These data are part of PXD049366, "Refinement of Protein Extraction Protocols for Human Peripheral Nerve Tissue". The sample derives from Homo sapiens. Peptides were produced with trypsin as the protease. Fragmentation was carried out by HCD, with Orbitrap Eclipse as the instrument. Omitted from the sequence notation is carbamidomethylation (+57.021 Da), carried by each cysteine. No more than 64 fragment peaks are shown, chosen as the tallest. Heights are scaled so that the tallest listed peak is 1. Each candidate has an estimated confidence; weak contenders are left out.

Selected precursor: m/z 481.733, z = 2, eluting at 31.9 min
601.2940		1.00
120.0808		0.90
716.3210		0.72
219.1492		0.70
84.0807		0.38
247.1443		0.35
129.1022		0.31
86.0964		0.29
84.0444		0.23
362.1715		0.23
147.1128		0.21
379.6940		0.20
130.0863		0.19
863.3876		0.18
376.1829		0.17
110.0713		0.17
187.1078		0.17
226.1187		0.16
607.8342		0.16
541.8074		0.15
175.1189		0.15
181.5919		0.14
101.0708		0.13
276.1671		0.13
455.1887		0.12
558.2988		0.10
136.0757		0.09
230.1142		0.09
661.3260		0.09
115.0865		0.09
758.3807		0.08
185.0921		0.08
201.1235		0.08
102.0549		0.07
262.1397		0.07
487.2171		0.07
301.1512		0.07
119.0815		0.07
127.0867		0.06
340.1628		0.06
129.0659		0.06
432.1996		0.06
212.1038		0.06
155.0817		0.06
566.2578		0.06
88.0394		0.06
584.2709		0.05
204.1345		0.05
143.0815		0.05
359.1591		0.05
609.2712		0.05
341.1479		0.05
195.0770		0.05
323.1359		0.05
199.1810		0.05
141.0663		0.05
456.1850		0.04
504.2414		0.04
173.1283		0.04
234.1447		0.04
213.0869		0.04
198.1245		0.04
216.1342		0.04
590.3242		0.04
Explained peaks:
84.04 → imm(Q-NH3)
84.08 → imm(K-NH3)
88.04 → imm(D)
101.07 → imm(Q)
120.08 → imm(F)
129.10 → y1-H2O
130.09 → y1-NH3
147.11 → y1
185.09 → int. DP-CO
198.12 → int. PQ-CO
213.09 → int. DP
219.15 → a2
226.12 → int. PQ
247.14 → b2
262.14 → y2
301.15 → y5++
340.16 → int. PQN
341.15 → int. DPQ
359.16 → y3-NH3
362.17 → b3
376.18 → y3
432.20 → y7++
455.19 → int. DPQN
487.22 → y4-NH3
504.24 → y4
584.27 → y5-NH3
601.29 → y5
716.32 → y6
863.39 → y7
Peptide candidates:
#1 VFDPQNDK (very strong, 99%)
PTMs: none; Chemical formula: C42H63N11O15; Calculated mass: 961.4505 Da; Source protein: Actin-related protein 2/3 complex subunit 3 (ARPC3, O15145); Precursor neutral mass: 961.451 Da